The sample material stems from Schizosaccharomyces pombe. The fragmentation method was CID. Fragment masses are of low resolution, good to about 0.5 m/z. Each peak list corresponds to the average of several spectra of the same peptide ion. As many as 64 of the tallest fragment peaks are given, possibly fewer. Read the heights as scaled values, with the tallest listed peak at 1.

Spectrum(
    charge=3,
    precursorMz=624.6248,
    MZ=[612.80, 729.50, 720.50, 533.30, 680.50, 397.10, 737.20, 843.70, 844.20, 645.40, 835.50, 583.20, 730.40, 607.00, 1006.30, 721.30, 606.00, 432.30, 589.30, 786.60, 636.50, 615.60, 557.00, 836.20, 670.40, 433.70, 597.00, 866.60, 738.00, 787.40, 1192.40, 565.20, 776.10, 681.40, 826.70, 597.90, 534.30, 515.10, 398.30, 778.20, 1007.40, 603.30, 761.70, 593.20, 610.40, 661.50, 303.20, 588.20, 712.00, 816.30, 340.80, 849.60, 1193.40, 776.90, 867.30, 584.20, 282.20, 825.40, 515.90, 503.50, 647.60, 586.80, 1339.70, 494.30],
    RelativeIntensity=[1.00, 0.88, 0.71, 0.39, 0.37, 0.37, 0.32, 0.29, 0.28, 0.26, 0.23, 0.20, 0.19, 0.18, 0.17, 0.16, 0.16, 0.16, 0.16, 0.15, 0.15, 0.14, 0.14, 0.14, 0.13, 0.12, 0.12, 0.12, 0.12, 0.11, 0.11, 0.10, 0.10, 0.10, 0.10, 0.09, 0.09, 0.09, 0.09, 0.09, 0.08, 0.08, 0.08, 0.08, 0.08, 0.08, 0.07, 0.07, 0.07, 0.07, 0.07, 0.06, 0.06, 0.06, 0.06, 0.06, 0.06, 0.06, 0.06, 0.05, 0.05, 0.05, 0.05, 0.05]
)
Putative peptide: EGIDPAPYYWFTEQR
Confidence: almost certain, 99%
Elemental formula: C88H118N20O26
Monoisotopic mass: 1870.8526 Da
Matched intensity: 50%
Bonds covered: 8 of 14
Protein match: Probable asparagine--tRNA ligase, cytoplasmic (nrs1, O94567)
Position in protein: 512-526
Organism: Schizosaccharomyces pombe
Order taken from the database: E1-G2, I3-D4, P5-A6, P7-Y9, Q14-R15
Peak labels: 282.20 = b3-H2O+, 303.20 = y2+, 397.10 = b4-H2O+, 398.30 = b4-H2O+ 13C, 432.30 = y3+, 433.70 = y6++, 494.30 = b5-H2O+, 533.30 = y4+, 534.30 = y4+ 13C, 565.20 = b6-H2O+, 583.20 = b6+, 584.20 = b6+ 13C, 597.00 = y8++ or b10++, 636.50 = y9-H2O++, 645.40 = y9++, 661.50 = b11-H2O++, 670.40 = b11++, 680.50 = y5+, 681.40 = y5+ 13C, 712.00 = b12-H2O++, 720.50 = y11-H2O++ or b12++, 729.50 = y11++, 825.40 = b8-H2O+, 843.70 = y13++, 866.60 = y6+, 1192.40 = y8+ or b10+, 1339.70 = b11+